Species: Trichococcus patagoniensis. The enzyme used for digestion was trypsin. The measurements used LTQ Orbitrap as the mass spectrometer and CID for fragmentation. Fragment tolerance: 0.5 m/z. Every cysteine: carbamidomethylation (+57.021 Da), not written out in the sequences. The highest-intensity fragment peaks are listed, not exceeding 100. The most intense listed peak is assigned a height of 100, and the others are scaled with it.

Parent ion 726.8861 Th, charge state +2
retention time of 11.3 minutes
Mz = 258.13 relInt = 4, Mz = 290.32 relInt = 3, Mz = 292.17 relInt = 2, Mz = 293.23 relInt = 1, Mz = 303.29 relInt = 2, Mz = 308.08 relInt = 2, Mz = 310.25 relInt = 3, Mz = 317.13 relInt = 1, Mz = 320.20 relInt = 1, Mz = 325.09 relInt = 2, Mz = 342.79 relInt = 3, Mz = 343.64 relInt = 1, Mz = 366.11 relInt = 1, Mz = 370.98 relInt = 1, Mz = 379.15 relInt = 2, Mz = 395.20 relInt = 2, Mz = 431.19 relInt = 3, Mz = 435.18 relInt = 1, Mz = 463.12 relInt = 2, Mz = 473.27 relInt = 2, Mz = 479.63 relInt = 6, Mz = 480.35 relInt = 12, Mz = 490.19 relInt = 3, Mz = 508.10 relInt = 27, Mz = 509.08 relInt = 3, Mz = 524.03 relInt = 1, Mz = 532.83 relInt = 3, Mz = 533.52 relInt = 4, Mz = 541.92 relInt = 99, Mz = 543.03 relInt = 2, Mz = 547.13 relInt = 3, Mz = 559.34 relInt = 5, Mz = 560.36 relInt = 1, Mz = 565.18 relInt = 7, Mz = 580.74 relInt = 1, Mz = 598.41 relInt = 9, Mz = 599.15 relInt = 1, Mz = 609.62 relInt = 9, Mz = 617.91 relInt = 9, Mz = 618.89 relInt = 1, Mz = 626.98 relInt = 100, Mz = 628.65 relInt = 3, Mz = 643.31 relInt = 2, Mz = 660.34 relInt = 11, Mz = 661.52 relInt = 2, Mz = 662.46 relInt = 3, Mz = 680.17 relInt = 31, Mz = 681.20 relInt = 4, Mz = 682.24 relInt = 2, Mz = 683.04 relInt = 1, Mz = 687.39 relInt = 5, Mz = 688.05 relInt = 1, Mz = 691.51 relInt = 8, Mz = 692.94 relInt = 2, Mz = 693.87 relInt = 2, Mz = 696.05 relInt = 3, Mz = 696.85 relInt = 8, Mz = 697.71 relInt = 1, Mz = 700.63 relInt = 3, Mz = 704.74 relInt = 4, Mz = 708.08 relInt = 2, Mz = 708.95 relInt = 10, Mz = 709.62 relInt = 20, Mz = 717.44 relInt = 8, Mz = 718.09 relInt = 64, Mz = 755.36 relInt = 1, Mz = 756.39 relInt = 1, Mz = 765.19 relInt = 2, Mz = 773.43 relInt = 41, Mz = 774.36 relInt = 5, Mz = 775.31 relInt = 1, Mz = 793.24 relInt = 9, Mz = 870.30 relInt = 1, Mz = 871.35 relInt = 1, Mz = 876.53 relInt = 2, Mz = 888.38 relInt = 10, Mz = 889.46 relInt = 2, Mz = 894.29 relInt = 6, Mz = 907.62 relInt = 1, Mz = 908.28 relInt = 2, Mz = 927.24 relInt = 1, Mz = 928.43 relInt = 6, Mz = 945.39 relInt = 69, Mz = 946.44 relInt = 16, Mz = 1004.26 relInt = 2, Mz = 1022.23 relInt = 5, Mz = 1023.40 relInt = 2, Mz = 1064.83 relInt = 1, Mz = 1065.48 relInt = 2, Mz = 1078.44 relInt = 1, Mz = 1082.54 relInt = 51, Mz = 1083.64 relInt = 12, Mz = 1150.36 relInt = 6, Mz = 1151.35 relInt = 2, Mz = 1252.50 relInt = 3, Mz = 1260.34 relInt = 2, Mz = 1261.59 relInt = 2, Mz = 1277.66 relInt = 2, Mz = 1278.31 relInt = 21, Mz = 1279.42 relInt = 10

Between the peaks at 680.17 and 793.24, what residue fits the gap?
The step is 113.07; leucine or isoleucine (L/I) has residue mass 113.08 and matches it.

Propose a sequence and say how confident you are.
1) AEGIHGDLTQQKR (0.99)

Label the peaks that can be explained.
431.19: y3, 559.34: y4, 660.34: y5, 773.43: y6, 888.38: y7, 945.39: y8, 1082.54: y9, 541.92: y9 2+, 598.41: y10 2+, 1252.50: y11, 626.98: y11 2+, 691.51: y12 2+, 258.13: b3, 508.10: b5, 565.18: b6, 680.17: b7, 793.24: b8, 894.29: b9, 1150.36: b11, 928.43: y8-NH3, 617.91: y11-H2O 2+, 490.19: b5-H2O, 547.13: b6-H2O, 1261.59: b12-NH3, 718.09: precursor-H2O 2+, 509.08: b5 13C, 560.36: y4 13C, 661.52: y5 13C, 681.20: b7 13C, 774.36: y6 13C, 889.46: y7 13C, 946.44: y8 13C, 1083.64: y9 13C, 1151.35: b11 13C

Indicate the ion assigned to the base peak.
The m/z 626.98 peak is y11 2+, meaning the last 11 residues (GIHGDLTQQKR), charge 2+.

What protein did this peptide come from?
DEAD-box ATP-dependent RNA helicase CshA (cshA, A0A2T5IF61), residues 266 to 278.

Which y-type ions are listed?
y3, y4, y5, y6, y7, y8, y9, y10, y11 and y12.

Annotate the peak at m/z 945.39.
mz=945.39; ion=y8; description=the last 8 residues (GDLTQQKR), charge 1+